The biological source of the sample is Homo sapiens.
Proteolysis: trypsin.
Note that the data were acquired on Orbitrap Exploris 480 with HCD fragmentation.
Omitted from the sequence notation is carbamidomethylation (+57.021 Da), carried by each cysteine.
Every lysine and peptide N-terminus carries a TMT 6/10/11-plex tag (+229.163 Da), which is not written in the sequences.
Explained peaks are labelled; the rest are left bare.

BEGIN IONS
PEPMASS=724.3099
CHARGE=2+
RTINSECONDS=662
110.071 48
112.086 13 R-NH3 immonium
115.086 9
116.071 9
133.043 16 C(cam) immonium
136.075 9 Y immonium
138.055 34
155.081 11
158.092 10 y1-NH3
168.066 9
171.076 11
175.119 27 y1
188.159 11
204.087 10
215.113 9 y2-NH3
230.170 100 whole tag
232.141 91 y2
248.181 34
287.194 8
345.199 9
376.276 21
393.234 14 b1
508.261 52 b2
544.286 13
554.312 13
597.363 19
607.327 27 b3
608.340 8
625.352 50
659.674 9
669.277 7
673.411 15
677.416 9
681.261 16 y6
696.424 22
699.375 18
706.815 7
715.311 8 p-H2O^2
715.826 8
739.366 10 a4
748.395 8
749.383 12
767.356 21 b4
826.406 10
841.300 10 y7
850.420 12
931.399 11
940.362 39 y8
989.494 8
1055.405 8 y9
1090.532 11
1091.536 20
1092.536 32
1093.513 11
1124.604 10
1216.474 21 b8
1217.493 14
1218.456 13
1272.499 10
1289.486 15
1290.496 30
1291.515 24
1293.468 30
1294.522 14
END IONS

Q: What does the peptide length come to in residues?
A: 10 amino acid residues.

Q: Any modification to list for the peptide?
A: No, none.

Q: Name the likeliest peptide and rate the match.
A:
- YDVCSCSDGR | 99%

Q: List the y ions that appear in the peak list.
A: y1, y2, y6, y7, y8 and y9.

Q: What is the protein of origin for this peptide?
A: von Willebrand factor (VWF, P04275), residues 610 to 619.